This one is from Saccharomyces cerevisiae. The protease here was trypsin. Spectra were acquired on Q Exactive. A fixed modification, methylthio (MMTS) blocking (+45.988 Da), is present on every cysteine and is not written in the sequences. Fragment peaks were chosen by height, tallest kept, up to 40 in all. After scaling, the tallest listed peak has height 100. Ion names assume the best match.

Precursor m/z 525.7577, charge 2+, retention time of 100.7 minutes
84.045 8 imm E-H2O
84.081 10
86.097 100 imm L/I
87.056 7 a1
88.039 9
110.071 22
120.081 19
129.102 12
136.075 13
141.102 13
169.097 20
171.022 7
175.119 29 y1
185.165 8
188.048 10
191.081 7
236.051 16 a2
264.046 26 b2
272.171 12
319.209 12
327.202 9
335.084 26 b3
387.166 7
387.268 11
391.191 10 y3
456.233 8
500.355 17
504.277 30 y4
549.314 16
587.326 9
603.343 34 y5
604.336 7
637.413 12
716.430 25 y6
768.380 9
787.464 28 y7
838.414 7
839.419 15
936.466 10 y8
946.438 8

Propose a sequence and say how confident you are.
NCALVLSER 0.99